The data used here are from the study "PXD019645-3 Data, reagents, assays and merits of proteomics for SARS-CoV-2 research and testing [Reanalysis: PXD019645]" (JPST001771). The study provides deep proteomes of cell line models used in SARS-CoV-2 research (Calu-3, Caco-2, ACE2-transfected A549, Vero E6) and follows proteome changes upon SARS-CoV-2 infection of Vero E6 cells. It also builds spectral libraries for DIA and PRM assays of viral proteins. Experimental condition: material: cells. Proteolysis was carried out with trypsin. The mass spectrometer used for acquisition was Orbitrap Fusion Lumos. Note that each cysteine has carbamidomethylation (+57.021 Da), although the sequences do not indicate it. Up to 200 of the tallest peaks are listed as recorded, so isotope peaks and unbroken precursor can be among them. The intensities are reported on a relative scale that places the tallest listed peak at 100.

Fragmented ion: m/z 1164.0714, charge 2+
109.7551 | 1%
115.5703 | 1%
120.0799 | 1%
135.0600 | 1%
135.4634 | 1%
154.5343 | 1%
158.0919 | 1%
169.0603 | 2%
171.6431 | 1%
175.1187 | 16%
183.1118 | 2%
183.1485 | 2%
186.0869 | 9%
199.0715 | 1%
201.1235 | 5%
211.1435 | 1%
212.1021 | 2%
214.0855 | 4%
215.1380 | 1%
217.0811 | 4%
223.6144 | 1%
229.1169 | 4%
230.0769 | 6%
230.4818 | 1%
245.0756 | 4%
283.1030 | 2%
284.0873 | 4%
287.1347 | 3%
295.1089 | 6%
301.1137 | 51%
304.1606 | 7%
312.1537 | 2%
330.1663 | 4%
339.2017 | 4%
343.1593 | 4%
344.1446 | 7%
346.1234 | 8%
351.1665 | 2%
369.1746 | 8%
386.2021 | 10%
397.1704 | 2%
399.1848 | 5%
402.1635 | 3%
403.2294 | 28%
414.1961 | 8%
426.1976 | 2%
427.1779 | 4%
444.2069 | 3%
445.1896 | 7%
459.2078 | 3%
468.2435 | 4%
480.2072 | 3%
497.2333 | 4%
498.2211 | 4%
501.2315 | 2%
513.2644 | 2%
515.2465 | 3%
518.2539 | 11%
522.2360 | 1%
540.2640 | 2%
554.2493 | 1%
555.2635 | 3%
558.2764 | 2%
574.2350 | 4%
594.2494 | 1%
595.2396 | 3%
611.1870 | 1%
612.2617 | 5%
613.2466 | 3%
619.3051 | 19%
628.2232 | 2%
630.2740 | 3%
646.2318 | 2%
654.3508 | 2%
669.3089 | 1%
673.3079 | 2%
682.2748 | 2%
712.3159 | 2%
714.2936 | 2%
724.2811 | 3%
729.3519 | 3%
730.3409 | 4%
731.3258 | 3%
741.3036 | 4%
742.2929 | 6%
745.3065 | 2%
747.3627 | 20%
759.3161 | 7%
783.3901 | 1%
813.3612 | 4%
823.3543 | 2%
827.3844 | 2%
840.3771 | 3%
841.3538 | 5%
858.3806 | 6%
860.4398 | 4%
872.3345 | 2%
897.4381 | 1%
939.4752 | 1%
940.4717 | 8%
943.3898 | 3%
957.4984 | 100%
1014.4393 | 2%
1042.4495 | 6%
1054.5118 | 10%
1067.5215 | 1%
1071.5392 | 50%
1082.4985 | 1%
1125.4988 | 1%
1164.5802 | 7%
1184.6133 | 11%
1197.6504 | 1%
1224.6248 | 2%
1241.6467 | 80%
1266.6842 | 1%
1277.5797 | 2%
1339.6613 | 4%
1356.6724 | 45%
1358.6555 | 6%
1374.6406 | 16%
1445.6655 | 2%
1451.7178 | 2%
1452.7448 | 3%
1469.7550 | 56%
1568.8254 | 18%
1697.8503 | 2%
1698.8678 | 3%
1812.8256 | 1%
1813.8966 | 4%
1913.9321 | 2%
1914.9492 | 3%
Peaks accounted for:
* 175.1187 = y1
* 304.1606 = y2
* 403.2294 = y3
* 518.2539 = y4
* 619.3051 = y5
* 747.3627 = y6
* 860.4398 = y7
* 957.4984 = y8
* 1071.5392 = y9
* 1184.6133 = y10
* 1241.6467 = y11
* 1356.6724 = y12
* 1469.7550 = y13
* 1568.8254 = y14
* 1913.9321 = y17
* 186.0869 = b2
* 301.1137 = b3
* 414.1961 = b4
* 515.2465 = b5
* 630.2740 = b6
* 759.3161 = b7
* 858.3806 = b8
* 287.1347 = y2-17
* 386.2021 = y3-17
* 501.2315 = y4-17
* 729.3519 = y6-18
* 730.3409 = y6-17
* 940.4717 = y8-17
* 1054.5118 = y9-17
* 1224.6248 = y11-17
* 169.0603 = b2-17
* 283.1030 = b3-18
* 284.0873 = b3-17
* 397.1704 = b4-17
* 497.2333 = b5-18
* 498.2211 = b5-17
* 612.2617 = b6-18
* 613.2466 = b6-17
* 741.3036 = b7-18
* 742.2929 = b7-17
* 840.3771 = b8-18
* 841.3538 = b8-17
* 1125.4988 = b11-18
* 158.0919 = a2
* 183.1485 = int. PI-28
* 199.0715 = int. TD-18
* 201.1235 = int. DI-28
* 211.1435 = int. PI
* 212.1021 = int. NP
* 215.1380 = int. IT
* 217.0811 = int. TD
* 229.1169 = int. DI
* 230.0769 = int. ND
* 245.0756 = int. DE
* 312.1537 = int. DIT-18
* 330.1663 = int. DIT
* 339.2017 = int. PIQ
* 343.1593 = int. NDI
* 344.1446 = int. DEV
* 346.1234 = int. TDE
* 444.2069 = int. NDIT
* 445.1896 = int. DITD
* 459.2078 = int. ITDE
* 1914.9492 = y17 13C
Candidates, best first:
1. ANDITDEVLDGLNPIQTDVER, firm
Modified residues: none; Chemical formula: C97H159N27O39; Monoisotopic mass: 2326.1288 Da; Mass error: -0.3 ppm; Explained intensity: 80%; Order not fixed by the main ion series: A1-N2